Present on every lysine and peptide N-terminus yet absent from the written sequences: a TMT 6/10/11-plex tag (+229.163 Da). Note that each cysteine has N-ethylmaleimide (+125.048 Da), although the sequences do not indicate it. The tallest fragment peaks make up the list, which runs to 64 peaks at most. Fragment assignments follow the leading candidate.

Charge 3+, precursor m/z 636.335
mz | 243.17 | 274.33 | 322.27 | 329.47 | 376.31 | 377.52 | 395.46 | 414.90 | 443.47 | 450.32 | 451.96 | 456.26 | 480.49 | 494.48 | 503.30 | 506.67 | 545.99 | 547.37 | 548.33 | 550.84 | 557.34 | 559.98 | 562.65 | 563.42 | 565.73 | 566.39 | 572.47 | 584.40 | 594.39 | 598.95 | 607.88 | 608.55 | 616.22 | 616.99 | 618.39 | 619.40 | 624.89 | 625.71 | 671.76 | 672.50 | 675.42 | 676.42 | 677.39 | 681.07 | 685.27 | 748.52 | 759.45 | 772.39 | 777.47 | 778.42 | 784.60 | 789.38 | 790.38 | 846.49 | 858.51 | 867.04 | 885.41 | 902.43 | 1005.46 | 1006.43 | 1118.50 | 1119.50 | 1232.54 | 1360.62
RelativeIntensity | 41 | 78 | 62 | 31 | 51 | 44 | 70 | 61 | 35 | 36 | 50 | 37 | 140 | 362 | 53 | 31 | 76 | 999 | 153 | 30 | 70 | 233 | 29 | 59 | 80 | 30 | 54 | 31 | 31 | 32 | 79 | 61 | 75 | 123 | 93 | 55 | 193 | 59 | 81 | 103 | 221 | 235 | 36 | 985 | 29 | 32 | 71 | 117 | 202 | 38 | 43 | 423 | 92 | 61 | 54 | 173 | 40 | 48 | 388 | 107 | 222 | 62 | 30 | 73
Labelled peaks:
y(4) 2+	274.33
y(2)	322.27
y(6) 2+	395.46
y(3)	450.32
y(7) 2+	451.96
y(4)	547.37
y(4) isotope	548.33
b(6)-H2O 2+	550.84
b(6) 2+	559.98
b(2)	563.42
y(8) 2+	565.73
y(9) 2+	616.22
b(7) 2+	616.99
b(8)-H2O 2+	671.76
y(5)	675.42
b(3)	676.42
b(3) isotope	677.39
b(8) 2+	681.07
b(4)-H2O	759.45
y(6)-NH3	772.39
b(4)	777.47
b(4) isotope	778.42
y(6)	789.38
y(6) isotope	790.38
b(11) 2+	867.04
y(7)	902.43
b(5)	1005.46
b(5) isotope	1006.43
b(6)	1118.50
b(6) isotope	1119.50
b(7)	1232.54
b(8)	1360.62
Top hit: WFLTCINQPQFR 0.99
Calculated mass: 1905.9763 Da
Source protein: Elongation factor 1-gamma (Eef1g, Q9D8N0)
Residues: 190-201
Taxon: Mus musculus

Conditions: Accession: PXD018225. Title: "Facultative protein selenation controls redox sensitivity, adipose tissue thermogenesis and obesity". Taxon: Mus musculus. The proteins were cleaved with trypsin. The peptide ions were fragmented by CID; the mass spectrometer was LTQ Orbitrap Velos. The fragment scans are low resolution (about ±0.5 m/z).